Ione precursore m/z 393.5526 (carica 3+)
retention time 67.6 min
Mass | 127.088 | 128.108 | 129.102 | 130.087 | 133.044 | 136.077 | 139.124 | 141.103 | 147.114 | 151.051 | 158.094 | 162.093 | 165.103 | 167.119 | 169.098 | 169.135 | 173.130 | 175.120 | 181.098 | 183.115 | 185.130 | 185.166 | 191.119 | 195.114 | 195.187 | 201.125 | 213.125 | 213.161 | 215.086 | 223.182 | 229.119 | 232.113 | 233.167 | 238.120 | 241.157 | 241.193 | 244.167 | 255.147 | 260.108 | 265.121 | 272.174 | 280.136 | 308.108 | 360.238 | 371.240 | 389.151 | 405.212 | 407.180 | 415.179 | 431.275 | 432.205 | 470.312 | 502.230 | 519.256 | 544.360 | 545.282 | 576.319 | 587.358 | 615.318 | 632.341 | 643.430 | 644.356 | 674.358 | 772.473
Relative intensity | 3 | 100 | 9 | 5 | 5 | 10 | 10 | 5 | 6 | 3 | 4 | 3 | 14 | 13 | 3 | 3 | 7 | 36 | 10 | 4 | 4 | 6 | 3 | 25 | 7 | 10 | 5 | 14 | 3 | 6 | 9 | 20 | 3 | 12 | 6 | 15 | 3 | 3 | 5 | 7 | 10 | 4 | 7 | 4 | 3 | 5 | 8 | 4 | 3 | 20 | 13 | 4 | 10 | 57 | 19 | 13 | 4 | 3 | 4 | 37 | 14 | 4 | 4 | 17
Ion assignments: y1 175.120 | y2 360.238 | y3 431.275 | y4 544.360 | y5 643.430 | y6 772.473 | b2 308.108 | b3 407.180 | y1-NH3 158.094 | Imm-C(cam) 133.044
Top hit: FC(cam)VEVLAK(cam)R
Confidence: 90%
Elemental formula: C52H87N15O14S
Monoisotopic mass: 1177.6278 Da
Precursor mass error: +7.0 ppm
Share of listed intensity explained: 19%
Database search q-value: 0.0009

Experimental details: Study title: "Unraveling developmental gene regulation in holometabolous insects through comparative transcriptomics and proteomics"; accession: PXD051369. Organism: Bombyx mori. Sample details: material: whole animal; time: egg, freshly laid (white); stage: egg. Proteins were digested with trypsin. Acquisition details: instrument Orbitrap Exploris 480, fragmentation HCD.